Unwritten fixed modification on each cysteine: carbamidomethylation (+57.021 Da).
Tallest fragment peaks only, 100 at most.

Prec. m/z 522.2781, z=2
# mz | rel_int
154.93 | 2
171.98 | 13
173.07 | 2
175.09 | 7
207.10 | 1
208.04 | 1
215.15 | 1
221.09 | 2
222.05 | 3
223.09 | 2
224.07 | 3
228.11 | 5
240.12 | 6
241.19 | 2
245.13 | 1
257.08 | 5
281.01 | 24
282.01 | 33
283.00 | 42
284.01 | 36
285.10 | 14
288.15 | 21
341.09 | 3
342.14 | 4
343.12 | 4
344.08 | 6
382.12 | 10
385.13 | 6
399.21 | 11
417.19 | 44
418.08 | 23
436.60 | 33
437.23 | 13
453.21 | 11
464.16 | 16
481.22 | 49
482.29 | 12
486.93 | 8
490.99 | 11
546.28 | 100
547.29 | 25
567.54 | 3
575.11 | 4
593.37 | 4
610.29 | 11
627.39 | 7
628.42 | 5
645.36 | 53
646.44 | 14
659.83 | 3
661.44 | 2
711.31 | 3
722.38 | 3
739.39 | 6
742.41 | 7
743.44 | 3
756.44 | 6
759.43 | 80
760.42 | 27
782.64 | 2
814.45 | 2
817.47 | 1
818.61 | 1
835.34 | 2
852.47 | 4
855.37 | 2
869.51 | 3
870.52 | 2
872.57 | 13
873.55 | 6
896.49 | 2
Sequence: GNINVEELR
Probability correct: 99%
Modified residues: none
Precursor mass error: +0.9 ppm
Residues whose order the peaks leave open: G1-N2
Matched peaks:
b2: 171.98
y1: 175.09
a3: 257.08
y2: 288.15
b4-NH3: 382.12
b4: 399.21
y3: 417.19
y7++: 436.60
b5-NH3: 481.22
b5-NH3 M+1: 482.29
y4: 546.28
y4 M+1: 547.29
b6-NH3: 610.29
y5: 645.36
y5 M+1: 646.44
b7-NH3: 739.39
y6-NH3: 742.41
y6-NH3 M+1: 743.44
b7: 756.44
y6: 759.43
y6 M+1: 760.42
b8-NH3: 852.47
b8: 869.51
b8 M+1: 870.52
y7: 872.57
y7 M+1: 873.55

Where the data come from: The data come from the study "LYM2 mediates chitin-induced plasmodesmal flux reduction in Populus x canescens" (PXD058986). Material from Populus tremula x Populus alba was analysed. The proteins were cleaved with trypsin. Which instrument? LTQ Orbitrap Velos. Fragments were measured at unit resolution, so match them within 0.5 m/z.